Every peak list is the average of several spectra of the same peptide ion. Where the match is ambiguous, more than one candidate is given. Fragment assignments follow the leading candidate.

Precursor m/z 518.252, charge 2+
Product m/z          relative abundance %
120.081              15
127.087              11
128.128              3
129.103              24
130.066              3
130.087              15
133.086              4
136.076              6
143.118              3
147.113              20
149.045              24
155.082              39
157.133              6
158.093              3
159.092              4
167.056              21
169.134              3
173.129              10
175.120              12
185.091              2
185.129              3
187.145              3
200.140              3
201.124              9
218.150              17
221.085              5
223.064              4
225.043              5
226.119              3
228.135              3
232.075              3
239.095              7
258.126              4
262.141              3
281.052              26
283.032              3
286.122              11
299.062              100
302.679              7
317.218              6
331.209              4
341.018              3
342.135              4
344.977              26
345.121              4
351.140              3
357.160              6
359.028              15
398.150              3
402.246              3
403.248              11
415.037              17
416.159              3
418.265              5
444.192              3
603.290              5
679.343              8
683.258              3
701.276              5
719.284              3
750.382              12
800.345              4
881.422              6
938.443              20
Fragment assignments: 147.113 y1 | 218.150 y2 | 317.218 y3 | 418.265 y4 | 679.343 y6 | 750.382 y7 | 881.422 y8 | 938.443 y9 | 155.082 b2 | 286.122 b3 | 357.160 b4 | 719.284 b7 | 129.103 y1-H2O | 130.087 y1-NH3 | 200.140 y2-H2O | 201.124 y2-NH3 | 701.276 b7-H2O | 800.345 b8-H2O | 127.087 a2 | 258.126 a3
Proposed sequence: PGMAC[Carbamidomethyl]TTVAK (firm, 99%)
Calculated mass: 1034.4889 Da; Share of listed intensity explained: 36%; Bond coverage: 8 of 9; Residues the ladder does not order: C5-T6

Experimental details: Taxon: Escherichia coli. The method of fragmentation was HCD.